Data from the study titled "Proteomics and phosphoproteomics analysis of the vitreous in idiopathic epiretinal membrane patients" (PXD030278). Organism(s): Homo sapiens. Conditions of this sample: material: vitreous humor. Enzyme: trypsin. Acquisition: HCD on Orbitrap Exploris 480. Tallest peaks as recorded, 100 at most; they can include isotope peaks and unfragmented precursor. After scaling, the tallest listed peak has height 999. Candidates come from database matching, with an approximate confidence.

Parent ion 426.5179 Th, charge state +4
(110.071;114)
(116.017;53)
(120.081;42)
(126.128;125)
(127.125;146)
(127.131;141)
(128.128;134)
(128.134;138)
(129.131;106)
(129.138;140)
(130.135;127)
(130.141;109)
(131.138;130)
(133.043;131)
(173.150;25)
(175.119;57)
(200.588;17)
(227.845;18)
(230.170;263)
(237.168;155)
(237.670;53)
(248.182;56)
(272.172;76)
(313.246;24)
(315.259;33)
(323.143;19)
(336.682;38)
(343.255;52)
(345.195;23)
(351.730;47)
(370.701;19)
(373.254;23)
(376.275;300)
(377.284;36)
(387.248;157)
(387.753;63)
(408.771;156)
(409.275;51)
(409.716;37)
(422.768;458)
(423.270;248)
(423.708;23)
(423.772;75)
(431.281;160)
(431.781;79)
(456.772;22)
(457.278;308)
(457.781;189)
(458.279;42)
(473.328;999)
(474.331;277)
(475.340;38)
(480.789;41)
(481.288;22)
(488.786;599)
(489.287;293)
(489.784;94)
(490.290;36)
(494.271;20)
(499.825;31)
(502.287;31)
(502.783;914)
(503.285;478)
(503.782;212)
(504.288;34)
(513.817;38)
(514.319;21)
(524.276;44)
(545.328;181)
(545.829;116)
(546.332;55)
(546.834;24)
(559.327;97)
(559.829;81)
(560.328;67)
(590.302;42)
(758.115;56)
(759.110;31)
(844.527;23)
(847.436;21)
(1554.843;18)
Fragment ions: 126.13: reporter, 127.13: reporter, 127.13: reporter, 128.13: reporter, 128.13: reporter, 129.13: reporter, 129.14: reporter, 130.14: reporter, 130.14: reporter, 131.14: reporter, 133.04: imm C(cam), 230.17: tag ion, 237.17: y2++, 237.67: y2++ isotope, 345.20: b1, 351.73: b2++, 376.28: y1, 387.25: b3++, 387.75: b3++ isotope, 422.77: b4++, 423.27: b4++ isotope, 423.77: b4++ 2nd isotope, 457.28: y6-NH3++, 457.78: y6-NH3++ isotope, 458.28: y6-NH3++ 2nd isotope, 473.33: y2, 474.33: y2 isotope, 494.27: b5-NH3++, 502.78: b5++, 503.29: b5++ isotope, 503.78: b5++ 2nd isotope, 559.33: b6++, 559.83: b6++ isotope, 560.33: b6++ 2nd isotope, 844.53: b4
Potential peptides: {"[TMT6plex]-DK[TMT6plex]AAC[Carbamidomethyl]LLPK[TMT6plex]": "99%"}
Modified residues: a TMT 6/10/11-plex tag on the N-terminus, a TMT 6/10/11-plex tag on K2, carbamidomethylation on C5 and a TMT 6/10/11-plex tag on K9
Calculated mass: 1702.0420 Da
Matched intensity: 69%
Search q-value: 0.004
Taxon: Homo sapiens
Peptide ends: one end was not made by the enzyme
Order not fixed by the main ion series: none